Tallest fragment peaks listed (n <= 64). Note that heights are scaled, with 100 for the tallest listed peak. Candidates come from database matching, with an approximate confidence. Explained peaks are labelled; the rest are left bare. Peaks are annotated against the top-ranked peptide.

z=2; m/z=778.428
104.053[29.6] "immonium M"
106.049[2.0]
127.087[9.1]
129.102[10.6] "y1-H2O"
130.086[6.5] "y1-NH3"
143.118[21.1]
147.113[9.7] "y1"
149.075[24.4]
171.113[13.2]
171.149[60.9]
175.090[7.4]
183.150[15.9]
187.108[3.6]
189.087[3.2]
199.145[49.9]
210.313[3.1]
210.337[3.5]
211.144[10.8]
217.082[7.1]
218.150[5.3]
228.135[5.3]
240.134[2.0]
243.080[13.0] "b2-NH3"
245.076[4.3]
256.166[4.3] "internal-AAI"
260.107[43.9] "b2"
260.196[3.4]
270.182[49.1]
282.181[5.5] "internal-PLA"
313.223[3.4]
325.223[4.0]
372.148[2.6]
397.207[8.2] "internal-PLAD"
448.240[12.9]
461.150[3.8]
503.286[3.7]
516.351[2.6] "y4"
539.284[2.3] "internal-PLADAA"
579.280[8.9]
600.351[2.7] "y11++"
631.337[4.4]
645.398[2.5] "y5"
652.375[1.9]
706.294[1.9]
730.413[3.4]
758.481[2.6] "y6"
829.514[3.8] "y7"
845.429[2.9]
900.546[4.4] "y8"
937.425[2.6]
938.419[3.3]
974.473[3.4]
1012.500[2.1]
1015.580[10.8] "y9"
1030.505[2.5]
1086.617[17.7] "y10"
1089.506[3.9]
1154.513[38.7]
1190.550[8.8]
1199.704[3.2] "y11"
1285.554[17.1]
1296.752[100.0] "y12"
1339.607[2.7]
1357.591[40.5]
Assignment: MQPLADAAIELQKK
How sure: confident, 99%
Modified residues: none; Theoretical neutral mass: 1554.8440 Da; Bond coverage: 10 of 13; Protein: Valine--tRNA ligase (valS, Q05873); Residues: 368-381; Species: Bacillus subtilis

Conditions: The biological material was derived from Bacillus subtilis subsp. subtilis str. 168. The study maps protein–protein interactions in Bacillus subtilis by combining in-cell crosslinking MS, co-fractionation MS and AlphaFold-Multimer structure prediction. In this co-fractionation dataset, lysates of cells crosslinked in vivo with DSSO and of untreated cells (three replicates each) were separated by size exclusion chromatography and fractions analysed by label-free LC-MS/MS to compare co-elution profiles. Conditions of this sample: strain: 168. The protease here was trypsin. Data acquired on Q Exactive.